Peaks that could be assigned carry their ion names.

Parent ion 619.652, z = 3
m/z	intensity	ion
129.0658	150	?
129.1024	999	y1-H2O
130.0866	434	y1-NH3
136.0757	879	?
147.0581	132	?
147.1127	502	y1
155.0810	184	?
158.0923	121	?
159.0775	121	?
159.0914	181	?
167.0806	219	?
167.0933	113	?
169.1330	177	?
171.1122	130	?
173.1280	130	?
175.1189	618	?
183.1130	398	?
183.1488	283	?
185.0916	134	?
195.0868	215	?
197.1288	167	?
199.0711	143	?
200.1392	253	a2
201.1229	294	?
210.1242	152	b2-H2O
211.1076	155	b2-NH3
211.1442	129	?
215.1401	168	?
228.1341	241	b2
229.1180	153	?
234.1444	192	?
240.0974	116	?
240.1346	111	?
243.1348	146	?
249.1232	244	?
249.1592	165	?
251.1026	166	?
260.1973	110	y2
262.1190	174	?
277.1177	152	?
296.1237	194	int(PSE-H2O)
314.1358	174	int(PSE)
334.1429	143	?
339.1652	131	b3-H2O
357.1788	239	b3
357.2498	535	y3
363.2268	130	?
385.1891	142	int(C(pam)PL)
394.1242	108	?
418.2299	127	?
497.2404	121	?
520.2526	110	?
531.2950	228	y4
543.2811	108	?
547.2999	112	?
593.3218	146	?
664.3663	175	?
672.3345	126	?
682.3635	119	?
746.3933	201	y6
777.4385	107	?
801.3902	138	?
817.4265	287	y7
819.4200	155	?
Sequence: QVELSAPSEVASQC(pam)PLK - 90%
Molecular formula: C79H133N21O28S | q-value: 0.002 | Precursor neutral mass: 1855.934 Da | Order not fixed by the main ion series: Q1-V2, L4-V10, S12-Q13

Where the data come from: Peptides were produced with trypsin as the protease. Frag. method: HCD.